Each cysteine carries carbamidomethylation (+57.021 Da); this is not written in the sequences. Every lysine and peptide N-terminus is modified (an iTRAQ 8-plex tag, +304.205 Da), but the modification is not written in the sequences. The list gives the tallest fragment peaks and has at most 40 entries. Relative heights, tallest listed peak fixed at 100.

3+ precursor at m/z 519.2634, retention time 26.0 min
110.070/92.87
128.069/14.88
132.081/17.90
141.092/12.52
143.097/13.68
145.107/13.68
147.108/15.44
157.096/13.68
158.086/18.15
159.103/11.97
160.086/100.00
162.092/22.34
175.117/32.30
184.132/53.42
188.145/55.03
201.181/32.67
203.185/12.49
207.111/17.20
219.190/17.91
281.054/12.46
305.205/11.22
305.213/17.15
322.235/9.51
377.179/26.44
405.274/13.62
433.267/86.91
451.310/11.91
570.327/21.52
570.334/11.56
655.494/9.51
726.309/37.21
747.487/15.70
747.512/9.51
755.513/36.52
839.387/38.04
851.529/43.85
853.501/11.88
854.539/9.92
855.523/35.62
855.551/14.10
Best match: QHFISFDSDR
Est. probability: 99%
Modified residues: only the fixed ones; Chemical formula: C62[13C]7H102N19[15N]O21; Theoretical neutral mass: 1554.7734 Da; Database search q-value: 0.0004; Organism: Mus musculus; Order taken from the database: S5-D7, S8-D9
Marked peaks:
  110.070 imm(H)
  175.117 y1
  305.213 tag ion
  377.179 y3
  405.274 a1
  433.267 b1
  570.327 b2
  726.309 y6
  839.387 y7

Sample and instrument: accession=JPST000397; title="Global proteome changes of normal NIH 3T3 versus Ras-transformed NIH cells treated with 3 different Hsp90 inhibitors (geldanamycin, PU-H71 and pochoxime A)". Material from Mus musculus was analysed. Sample details: material: cultured fibroblast cells; time: 24 h treatment; medium: DMEM with 10% fetal bovine serum; mixed in run: normal NIH-3T3 and Ras-transformed NIH-3T3 cells treated with vehicle (DMSO), geldanamycin, PU-H71 or pochoxime A. Digestion: trypsin. The instrument was TripleTOF 5600.